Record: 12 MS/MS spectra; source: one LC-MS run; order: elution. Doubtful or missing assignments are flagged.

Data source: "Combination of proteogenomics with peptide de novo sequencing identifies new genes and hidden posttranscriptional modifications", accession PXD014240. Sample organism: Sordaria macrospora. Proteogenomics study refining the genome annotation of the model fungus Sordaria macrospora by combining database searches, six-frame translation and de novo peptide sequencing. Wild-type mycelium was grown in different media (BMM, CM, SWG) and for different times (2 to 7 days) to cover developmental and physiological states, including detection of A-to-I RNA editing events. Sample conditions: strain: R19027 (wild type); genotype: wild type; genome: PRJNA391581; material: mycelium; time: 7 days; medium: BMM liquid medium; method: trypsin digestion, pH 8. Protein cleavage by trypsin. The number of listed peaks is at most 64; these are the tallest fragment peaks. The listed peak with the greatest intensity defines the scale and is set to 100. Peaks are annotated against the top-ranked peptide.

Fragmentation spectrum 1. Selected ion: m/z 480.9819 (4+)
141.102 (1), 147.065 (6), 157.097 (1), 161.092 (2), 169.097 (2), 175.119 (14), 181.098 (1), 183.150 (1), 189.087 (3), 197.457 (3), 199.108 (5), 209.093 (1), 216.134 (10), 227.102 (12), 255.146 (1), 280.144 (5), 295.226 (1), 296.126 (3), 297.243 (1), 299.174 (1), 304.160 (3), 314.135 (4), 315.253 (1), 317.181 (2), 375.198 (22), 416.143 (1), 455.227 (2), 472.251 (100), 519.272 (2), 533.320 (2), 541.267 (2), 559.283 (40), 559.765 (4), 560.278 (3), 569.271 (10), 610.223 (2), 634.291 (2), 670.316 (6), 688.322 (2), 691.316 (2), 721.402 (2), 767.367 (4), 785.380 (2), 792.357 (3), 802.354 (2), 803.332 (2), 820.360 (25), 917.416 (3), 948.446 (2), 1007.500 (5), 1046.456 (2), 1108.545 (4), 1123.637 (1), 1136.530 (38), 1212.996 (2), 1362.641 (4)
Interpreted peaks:
175.119 → y1
304.160 → y2
375.198 → y3
472.251 → y4
559.283 → y5
280.144 → y5++
688.322 → y6
785.380 → y7
189.087 → b2
317.181 → b3
721.402 → b7
1007.500 → b10
1136.530 → b11
1362.641 → b13
455.227 → y4-NH3
541.267 → y5-H2O
670.316 → y6-H2O
767.367 → y7-H2O
299.174 → b3-H2O
199.108 → b4-NH3++
559.765 → b11-H2O++
161.092 → a2
1108.545 → a11
141.102 → internal PA-CO
169.097 → internal PA
209.093 → internal EP-H2O
216.134 → internal SK
227.102 → internal EP
296.126 → internal PES-H2O
314.135 → internal PES
416.143 → internal NN[Deamidated]GE
634.291 → internal PIGHNN[Deamidated]
Peptide call: TSKPIGHNN[Deamidated]GEPESPAER, probability 80% or TSKPIGHN[Deamidated]NGEPESPAER, probability 15%
The doubt is over which residue is modified.
Protein match: Acid phosphatase-like protein (SMACR_00998, A0A8S8ZP76)

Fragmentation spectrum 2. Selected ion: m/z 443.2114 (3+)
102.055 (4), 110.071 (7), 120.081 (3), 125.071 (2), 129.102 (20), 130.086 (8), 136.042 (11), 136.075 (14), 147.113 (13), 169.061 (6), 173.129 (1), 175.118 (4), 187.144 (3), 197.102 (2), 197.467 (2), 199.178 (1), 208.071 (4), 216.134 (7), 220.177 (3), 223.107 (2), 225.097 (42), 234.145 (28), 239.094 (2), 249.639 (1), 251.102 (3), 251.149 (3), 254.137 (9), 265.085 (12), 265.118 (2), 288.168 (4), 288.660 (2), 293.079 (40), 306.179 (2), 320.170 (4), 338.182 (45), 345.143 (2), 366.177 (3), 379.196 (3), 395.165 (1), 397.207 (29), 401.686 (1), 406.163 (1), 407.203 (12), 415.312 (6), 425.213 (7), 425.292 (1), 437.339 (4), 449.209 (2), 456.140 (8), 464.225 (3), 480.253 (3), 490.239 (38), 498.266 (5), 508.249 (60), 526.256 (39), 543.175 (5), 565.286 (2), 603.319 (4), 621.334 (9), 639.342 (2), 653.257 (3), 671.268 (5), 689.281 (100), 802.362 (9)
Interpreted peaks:
147.113 → y1
234.145 → y2
397.207 → y3
689.281 → y5
345.143 → y5++
225.097 → b2
338.182 → b3
425.213 → b4
526.256 → b5
639.342 → b6
320.170 → b6++
802.362 → b7
401.686 → b7++
129.102 → y1-H2O
130.086 → y1-NH3
216.134 → y2-H2O
379.196 → y3-H2O
671.268 → y5-H2O
407.203 → b4-H2O
508.249 → b5-H2O
621.334 → b6-H2O
197.102 → a2
498.266 → a5
223.107 → internal YS-CO
251.102 → internal YS
251.149 → internal HL
265.085 → internal M[Dioxidation]E-CO
293.079 → internal M[Dioxidation]E
406.163 → internal IM[Dioxidation]E
456.140 → internal M[Dioxidation]EY
543.175 → internal M[Dioxidation]EYS
102.055 → immonium E
110.071 → immonium H
136.075 → immonium Y
Peptide call: SHLSTIM[Dioxidation]EYSK, probability 90%
Modified residues: dioxidation on M7
Error: -0.1 ppm
Protein match: Spo76 protein (SPO76, Q9UVY6)

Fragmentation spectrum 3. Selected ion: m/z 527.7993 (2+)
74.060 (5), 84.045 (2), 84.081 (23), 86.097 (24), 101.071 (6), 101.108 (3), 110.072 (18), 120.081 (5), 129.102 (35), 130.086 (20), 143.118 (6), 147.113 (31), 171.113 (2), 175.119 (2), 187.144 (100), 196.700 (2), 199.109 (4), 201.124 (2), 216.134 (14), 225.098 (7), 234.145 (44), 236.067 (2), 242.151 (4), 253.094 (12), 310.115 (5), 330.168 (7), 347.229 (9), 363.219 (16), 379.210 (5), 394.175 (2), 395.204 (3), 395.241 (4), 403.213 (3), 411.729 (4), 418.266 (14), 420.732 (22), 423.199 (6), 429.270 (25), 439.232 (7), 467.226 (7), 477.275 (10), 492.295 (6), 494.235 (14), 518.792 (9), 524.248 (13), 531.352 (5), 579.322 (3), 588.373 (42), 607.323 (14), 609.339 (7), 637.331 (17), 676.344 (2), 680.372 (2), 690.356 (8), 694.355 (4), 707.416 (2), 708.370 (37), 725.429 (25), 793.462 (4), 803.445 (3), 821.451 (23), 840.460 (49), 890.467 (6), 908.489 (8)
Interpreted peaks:
147.113 → y1
234.145 → y2
347.229 → y3
418.266 → y4
531.352 → y5
588.373 → y6
725.429 → y7
363.219 → y7++
840.460 → y8
420.732 → y8++
477.275 → y9++
330.168 → b3
467.226 → b4
524.248 → b5
637.331 → b6
708.370 → b7
821.451 → b8
908.489 → b9
129.102 → y1-H2O
130.086 → y1-NH3
216.134 → y2-H2O
707.416 → y7-H2O
411.729 → y8-H2O++
690.356 → b7-H2O
803.445 → b8-H2O
890.467 → b9-H2O
74.060 → a1
187.144 → a2
439.232 → a4
609.339 → a6
680.372 → a7
793.462 → a8
518.792 → precursor-H2O++
143.118 → internal GI-CO
171.113 → internal GI
201.124 → internal LS
225.098 → internal N[Deamidated]H-CO
242.151 → internal GIA
253.094 → internal N[Deamidated]H
310.115 → internal N[Deamidated]HG
379.210 → internal HGIA
423.199 → internal LN[Deamidated]HG
84.081 → immonium K-NH3
86.097 → immonium L/I
101.108 → immonium K
110.072 → immonium H
Peptide call: TLN[Deamidated]HGIALSK, probability 99%
Modified residues: deamidation on N3
Error: +2.1 ppm
Protein match: Pyrroloquinoline quinone-dependent pyranose dehydrogenase beta-propeller domain-containing protein (SMACR_09305, A0A8S8ZWW0)

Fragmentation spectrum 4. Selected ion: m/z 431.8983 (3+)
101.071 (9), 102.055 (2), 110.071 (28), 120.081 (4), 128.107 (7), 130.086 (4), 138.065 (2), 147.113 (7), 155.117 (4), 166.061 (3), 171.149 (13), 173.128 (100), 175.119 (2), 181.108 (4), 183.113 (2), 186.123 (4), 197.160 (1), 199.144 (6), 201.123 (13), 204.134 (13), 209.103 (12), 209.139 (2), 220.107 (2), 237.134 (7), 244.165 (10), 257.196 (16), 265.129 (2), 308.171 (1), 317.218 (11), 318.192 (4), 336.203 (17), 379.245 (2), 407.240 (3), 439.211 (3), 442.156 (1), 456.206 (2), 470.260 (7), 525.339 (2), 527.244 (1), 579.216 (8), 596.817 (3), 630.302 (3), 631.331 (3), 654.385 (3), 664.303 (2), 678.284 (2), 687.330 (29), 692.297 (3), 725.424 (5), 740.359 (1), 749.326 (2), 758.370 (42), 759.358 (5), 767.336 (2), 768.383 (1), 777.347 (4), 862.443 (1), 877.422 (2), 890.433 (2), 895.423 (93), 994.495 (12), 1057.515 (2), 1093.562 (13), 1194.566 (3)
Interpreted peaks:
147.113 → y1
204.134 → y2
317.218 → y3
630.302 → y6
687.330 → y7
758.370 → y8
895.423 → y9
994.495 → y10
1093.562 → y11
596.817 → y12++
201.123 → b2
862.443 → b9
130.086 → y1-NH3
186.123 → y2-H2O
740.359 → y8-H2O
877.422 → y9-H2O
439.211 → y9-H2O++
183.113 → b2-H2O
173.128 → a2
171.149 → internal VV-CO
181.108 → internal HA-CO
199.144 → internal VV
209.103 → internal HA
209.139 → internal VH-CO
237.134 → internal VH
308.171 → internal VHA
336.203 → internal VVH
407.240 → internal VVHA
110.071 → immonium H
Peptide call: TVVVHAGTD[Dehydrated]DLGK, probability 45% or TVVVHAGTDD[Dehydrated]LGK, probability 40% or TVVVHAGT[Dehydrated]DDLGK, probability 5%
The doubt is over which residue is modified.
Protein match: Superoxide dismutase [Cu-Zn] (SMACR_05035, A0A8S9A5J0)

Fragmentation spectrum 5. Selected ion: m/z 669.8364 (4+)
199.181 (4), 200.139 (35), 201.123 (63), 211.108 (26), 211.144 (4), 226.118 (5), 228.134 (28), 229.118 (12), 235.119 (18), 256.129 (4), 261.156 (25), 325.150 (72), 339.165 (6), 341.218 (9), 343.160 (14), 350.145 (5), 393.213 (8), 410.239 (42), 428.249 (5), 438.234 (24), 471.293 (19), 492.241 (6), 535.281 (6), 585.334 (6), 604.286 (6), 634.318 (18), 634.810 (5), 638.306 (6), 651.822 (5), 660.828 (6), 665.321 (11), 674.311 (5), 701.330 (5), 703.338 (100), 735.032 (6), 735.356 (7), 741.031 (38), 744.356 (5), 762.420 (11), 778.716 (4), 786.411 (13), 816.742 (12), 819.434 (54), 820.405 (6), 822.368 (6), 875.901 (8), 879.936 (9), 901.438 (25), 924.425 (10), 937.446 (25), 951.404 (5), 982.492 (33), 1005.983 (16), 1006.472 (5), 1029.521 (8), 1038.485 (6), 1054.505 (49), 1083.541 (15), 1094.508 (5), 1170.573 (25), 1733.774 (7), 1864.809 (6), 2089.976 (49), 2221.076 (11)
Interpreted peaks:
261.156 → y2
471.293 → y4
585.334 → y5
786.411 → y7
901.438 → y8
1029.521 → y9
701.330 → y12++
879.936 → y15++
937.446 → y16++
1005.983 → y17++
1054.505 → y18++
703.338 → y18+++
2221.076 → y19
741.031 → y19+++
816.742 → y21+++
229.118 → b2
343.160 → b3
634.810 → y11-H2O++
820.405 → y14-H2O++
2089.976 → y18-H2O
211.108 → b2-H2O
325.150 → b3-H2O
438.234 → b4-H2O
1094.508 → b19-H2O++
201.123 → a2
200.139 → internal NI-CO
211.144 → internal LP
228.134 → internal NI
235.119 → internal PH
341.218 → internal NIL
350.145 → internal PHD
Peptide call: EVNILPHDTQKDEQKN[Deamidated]SNNPLNK, probability 95%
Modified residues: deamidation on N16
Error: +0.5 ppm
Protein match: Conidiation-specific protein 6 (SMACR_05208, A0A8S8ZSI3)

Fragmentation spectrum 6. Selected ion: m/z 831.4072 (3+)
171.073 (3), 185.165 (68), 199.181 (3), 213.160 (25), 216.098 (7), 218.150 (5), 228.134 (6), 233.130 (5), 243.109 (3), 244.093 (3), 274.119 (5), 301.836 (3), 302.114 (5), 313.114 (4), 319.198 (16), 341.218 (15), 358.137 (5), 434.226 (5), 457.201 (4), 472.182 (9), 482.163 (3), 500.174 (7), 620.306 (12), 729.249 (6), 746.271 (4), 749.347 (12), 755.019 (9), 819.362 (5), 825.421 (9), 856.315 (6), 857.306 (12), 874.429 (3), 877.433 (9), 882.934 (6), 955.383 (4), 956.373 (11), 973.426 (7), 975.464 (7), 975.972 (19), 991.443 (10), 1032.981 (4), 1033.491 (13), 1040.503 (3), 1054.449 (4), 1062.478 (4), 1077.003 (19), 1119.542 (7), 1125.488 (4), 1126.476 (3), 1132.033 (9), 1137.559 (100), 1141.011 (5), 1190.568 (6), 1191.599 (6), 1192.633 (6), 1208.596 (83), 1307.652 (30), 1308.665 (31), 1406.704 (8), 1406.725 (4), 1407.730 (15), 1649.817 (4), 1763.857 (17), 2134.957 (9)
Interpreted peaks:
218.150 → y2
319.198 → y3
434.226 → y4
620.306 → y5
749.347 → y6
877.433 → y7
1040.503 → y8
1137.559 → y9
1208.596 → y10
1307.652 → y11
1406.725 → y12
1649.817 → y14
825.421 → y14++
882.934 → y15++
975.972 → y16++
1032.981 → y17++
213.160 → b2
341.218 → b3
1119.542 → y9-H2O
2134.957 → y18-NH3
1132.033 → y19-NH3++
185.165 → a2
216.098 → internal QS
228.134 → internal VQ
244.093 → internal N[Deamidated]Q
274.119 → internal WD-CO
302.114 → internal WD
1308.665 → y11 isotope
Peptide call: LVQSNWDN[Deamidated]QVVAPYKEWDTAK, probability 75% or LVQSNWDNQ[Deamidated]VVAPYKEWDTAK, probability 20%
The doubt is over which residue is modified.
Protein match: MSC1 protein (SMACR_07332, A0A8S8ZCX6)

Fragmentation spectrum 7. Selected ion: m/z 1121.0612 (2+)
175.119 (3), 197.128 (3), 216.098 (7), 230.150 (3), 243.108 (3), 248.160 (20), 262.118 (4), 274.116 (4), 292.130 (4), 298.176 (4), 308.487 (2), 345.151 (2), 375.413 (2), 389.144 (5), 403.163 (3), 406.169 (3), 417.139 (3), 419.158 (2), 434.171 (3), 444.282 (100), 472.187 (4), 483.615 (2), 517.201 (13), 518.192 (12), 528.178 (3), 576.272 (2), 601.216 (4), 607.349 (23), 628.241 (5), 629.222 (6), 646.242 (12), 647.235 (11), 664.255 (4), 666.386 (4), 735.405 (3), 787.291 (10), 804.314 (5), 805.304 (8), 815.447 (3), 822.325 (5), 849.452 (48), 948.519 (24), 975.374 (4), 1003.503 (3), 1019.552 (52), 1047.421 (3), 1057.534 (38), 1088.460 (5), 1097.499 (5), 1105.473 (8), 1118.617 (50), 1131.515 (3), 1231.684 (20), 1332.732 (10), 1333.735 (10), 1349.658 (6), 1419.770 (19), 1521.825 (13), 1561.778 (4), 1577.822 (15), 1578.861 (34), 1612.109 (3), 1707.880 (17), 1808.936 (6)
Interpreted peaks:
248.160 → y2
444.282 → y4
607.349 → y5
735.405 → y6
849.452 → y7
948.519 → y8
1019.552 → y9
1118.617 → y10
1231.684 → y11
1332.732 → y12
1419.770 → y13
1577.822 → y15
434.171 → b4
664.255 → b6
822.325 → b8
230.150 → y2-H2O
417.139 → b4-NH3
517.201 → b5-H2O
518.192 → b5-NH3
646.242 → b6-H2O
647.235 → b6-NH3
804.314 → b8-H2O
805.304 → b8-NH3
1105.473 → b11-H2O
292.130 → a3
406.169 → a4
197.128 → internal PV
216.098 → internal NT
243.108 → internal NQ
262.118 → internal FN
298.176 → internal PVT
1333.735 → y12 isotope
Peptide call: N[Deamidated]GFNTEGTSTIVAVNQYPVTK, probability 85% or NGFN[Deamidated]TEGTSTIVAVNQYPVTK, probability 10%
The doubt is over which residue is modified.
Modified residues: deamidation on N1
Error: +5.2 ppm
Protein match: Piwi domain-containing protein (SMACR_08605, A0A8S8ZP79)

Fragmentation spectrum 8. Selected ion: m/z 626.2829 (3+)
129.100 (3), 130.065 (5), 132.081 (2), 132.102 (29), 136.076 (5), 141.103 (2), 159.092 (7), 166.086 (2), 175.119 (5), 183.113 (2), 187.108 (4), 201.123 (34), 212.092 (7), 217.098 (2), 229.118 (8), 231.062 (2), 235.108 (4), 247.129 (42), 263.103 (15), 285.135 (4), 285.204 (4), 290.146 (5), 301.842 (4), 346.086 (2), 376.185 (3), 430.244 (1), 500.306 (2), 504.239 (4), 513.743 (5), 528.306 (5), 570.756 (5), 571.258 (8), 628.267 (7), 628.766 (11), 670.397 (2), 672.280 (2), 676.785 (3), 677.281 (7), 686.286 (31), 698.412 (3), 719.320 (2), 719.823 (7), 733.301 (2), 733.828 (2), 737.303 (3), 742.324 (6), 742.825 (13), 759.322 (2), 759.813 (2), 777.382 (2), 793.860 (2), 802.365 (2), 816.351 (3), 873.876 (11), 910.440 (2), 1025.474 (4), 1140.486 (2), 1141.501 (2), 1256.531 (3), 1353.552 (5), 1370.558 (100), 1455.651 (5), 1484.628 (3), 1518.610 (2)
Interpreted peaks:
132.102 → y1
247.129 → y2
285.204 → b2
528.306 → b4
698.412 → b6
910.440 → b8
1025.474 → b9
1140.486 → b10
570.756 → b10++
628.267 → b11++
1370.558 → b12
742.324 → b13++
229.118 → y2-H2O
376.185 → y3-H2O
719.320 → y6-H2O
504.239 → b9-H2O++
1353.552 → b12-NH3
676.785 → b12-H2O++
677.281 → b12-NH3++
500.306 → a4
231.062 → internal DD
235.108 → internal FD-CO
263.103 → internal FD
346.086 → internal DDD
159.092 → immonium W
Peptide call: RKGWGLD[Dehydrated]DDDDDLFDI, probability 40% or RKGWGLDD[Dehydrated]DDDDLFDI, probability 35% or RKGWGLDDD[Dehydrated]DDDLFDI, probability 10%
The doubt is over which residue is modified.
Protein match: Uncharacterized protein (SMACR_09066, A0A8S9A332)

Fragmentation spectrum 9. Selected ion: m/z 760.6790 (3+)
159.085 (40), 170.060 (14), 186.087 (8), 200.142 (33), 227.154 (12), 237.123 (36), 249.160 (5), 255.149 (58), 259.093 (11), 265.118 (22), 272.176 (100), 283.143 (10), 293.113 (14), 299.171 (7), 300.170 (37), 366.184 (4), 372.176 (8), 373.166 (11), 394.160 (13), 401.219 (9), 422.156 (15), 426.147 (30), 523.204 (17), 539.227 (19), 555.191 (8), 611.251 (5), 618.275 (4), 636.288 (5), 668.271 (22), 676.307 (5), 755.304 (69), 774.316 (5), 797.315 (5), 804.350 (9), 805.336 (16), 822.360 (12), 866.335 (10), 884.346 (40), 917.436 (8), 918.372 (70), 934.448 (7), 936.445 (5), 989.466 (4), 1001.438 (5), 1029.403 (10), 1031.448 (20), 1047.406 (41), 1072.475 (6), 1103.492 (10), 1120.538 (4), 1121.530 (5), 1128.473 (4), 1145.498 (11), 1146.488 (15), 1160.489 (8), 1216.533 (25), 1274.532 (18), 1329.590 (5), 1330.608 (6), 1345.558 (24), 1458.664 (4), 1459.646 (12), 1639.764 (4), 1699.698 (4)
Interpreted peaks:
555.191 → y2
668.271 → y3
797.315 → y4
884.346 → y5
1047.406 → y6
1160.489 → y7
1274.532 → y8
1345.558 → y9
1458.664 → y10
300.170 → b2
401.219 → b3
822.360 → b6
1120.538 → b9
866.335 → y5-H2O
1029.403 → y6-H2O
1699.698 → y12-NH3
804.350 → b6-H2O
917.436 → b7-H2O
1103.492 → b9-NH3
272.176 → a2
299.171 → internal LAN
372.176 → internal EEL
394.160 → internal TYE
422.156 → internal YEE
523.204 → internal TYEE
Peptide call: WLTYEELANLYSELC[Glutathione]K, probability 90%
Modified residues: glutathionylation on C15
Error: +1.1 ppm
Protein match: Enolase (SMACR_00379, A0A8S8ZQ61)

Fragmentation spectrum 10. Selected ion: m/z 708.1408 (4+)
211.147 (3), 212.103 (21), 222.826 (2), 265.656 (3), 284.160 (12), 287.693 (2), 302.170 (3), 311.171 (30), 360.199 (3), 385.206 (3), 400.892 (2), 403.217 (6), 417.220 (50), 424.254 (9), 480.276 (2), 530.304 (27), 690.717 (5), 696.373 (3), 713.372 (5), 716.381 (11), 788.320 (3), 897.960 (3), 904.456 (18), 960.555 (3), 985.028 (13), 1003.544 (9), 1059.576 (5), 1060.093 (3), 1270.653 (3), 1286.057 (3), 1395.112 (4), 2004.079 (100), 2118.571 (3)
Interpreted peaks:
360.199 → y3
417.220 → y4
530.304 → y5
265.656 → y5++
716.381 → y6
904.456 → y8
2004.079 → y17
302.170 → b3
403.217 → b4
713.372 → b7
284.160 → b3-H2O
385.206 → b4-H2O
212.103 → internal PN
311.171 → internal PNV
424.254 → internal PNVL
Peptide call: STLTPNVLPLFVRNPYLSTWLGNAR, probability 90%
Modified residues: none
Error: +0.1 ppm
Protein match: Glutaminase A (SMACR_02525, A0A8S8ZQD4)

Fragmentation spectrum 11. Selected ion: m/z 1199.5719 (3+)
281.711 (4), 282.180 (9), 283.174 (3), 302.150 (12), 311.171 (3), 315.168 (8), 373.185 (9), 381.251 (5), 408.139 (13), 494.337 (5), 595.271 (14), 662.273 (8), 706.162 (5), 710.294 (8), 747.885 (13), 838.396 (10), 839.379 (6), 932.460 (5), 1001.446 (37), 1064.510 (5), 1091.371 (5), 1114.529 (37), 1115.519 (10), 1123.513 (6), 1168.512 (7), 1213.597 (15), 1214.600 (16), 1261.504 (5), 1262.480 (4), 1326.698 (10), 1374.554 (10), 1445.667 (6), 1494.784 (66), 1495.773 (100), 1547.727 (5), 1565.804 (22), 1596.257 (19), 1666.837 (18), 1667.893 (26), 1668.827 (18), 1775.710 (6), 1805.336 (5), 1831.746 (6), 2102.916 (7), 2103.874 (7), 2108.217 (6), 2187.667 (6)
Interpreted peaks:
595.271 → y5
710.294 → y6
838.396 → y7
1001.446 → y8
1114.529 → y9
1213.597 → y10
1326.698 → y11
1494.784 → y13
747.885 → y13++
1565.804 → y14
1666.837 → y15
408.139 → b3
1091.371 → b10
1261.504 → b12
1374.554 → b13
1831.746 → b18
2102.916 → b21
315.168 → y3-H2O
282.180 → internal PAI
302.150 → internal PFG
373.185 → internal PFGA
1214.600 → y10 isotope
Peptide call: DEYPFGASSDVALAEAEGVTAPAIVLYKDFDEGK + a sodium ion in place of a proton (+21.982 Da) (site open), probability 40%

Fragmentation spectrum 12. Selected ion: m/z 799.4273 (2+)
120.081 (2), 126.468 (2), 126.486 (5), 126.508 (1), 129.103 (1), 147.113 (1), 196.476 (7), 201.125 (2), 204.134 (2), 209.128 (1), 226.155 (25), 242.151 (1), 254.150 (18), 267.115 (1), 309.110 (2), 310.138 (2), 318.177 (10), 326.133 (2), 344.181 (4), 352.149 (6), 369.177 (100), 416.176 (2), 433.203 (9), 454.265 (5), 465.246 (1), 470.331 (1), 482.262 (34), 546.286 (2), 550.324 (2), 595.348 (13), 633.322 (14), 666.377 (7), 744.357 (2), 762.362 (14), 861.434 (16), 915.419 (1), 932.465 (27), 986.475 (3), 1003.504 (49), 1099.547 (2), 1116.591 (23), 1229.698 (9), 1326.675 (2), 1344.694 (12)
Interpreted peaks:
147.113 → y1
204.134 → y2
318.177 → y3
433.203 → y4
546.286 → y5
633.322 → y6
762.362 → y7
861.434 → y8
932.465 → y9
1003.504 → y10
1116.591 → y11
1344.694 → y13
254.150 → b2
369.177 → b3
482.262 → b4
595.348 → b5
666.377 → b6
129.103 → y1-H2O
416.176 → y4-NH3
744.357 → y7-H2O
986.475 → y10-NH3
1099.547 → y11-NH3
1326.675 → y13-H2O
352.149 → b3-NH3
226.155 → a2
454.265 → a4
201.125 → internal SL
242.151 → internal AAV
Peptide call: [Delta:H(2)C(2)]-NLDLLAAVESLDNGK, probability 85%
Modified residues: an acetaldehyde adduct on the N-terminus
Error: +2.6 ppm
Protein match: Aldehyde dehydrogenase (SMACR_08869, A0A8S8ZEQ2)